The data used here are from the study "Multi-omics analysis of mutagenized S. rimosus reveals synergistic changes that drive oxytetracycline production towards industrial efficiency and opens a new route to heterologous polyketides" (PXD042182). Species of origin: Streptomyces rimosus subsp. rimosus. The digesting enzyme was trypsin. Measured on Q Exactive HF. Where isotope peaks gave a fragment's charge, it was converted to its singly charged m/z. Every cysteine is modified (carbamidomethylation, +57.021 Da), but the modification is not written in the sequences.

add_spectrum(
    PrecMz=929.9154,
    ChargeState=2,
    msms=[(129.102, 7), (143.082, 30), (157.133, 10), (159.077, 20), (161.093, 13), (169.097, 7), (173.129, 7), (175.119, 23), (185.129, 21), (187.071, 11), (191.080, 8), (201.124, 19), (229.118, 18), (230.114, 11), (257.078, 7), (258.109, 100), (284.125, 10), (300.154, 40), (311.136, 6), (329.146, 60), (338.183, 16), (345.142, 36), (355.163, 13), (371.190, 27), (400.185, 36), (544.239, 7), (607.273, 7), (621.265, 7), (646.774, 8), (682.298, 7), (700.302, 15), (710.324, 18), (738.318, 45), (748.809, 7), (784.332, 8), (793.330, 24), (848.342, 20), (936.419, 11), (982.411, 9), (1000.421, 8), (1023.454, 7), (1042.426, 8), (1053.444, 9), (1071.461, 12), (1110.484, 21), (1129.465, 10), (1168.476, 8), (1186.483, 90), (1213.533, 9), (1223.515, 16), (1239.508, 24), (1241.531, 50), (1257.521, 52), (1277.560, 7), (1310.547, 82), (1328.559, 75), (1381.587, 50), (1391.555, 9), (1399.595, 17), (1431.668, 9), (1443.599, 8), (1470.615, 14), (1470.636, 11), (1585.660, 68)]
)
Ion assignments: b2 at 143.082; int(LA-CO) at 157.133; int(SA) at 159.077; y2 at 161.093; int(LA) at 185.129; int(AD) at 187.071; int(DL-CO) at 201.124; int(DL) at 229.118; a3 at 230.114; b3 at 258.109; int(ADL) at 300.154; b4-H2O at 311.136; b4 at 329.146; int(SAAD) at 345.142; y4-H2O at 371.190; b5 at 400.185; b7 at 544.239; b14²⁺ at 621.265; b16²⁺ at 700.302; a9 at 710.324; b9 at 738.318; b18-H2O²⁺ at 784.332; b18²⁺ at 793.330; b11 at 936.419; b12 at 1023.454; b13 at 1110.484; a14 at 1213.533; b14-H2O at 1223.515; b14 at 1241.531; b15-H2O at 1310.547; b15 at 1328.559; b16-H2O at 1381.587; b16 at 1399.595; b17 at 1470.636; b18 at 1585.660
Top candidate: AADAAGSGHPTSSMSAADLAA
Posterior probability: 0.99
PTMs: none | Formula: C74H119N23O31S | Error: -0.0 ppm | Share of listed intensity explained: 70% | Bond coverage: 15 of 20 | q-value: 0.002 | Residues whose order the peaks leave open: G6-S7, G8-H9, P10-T11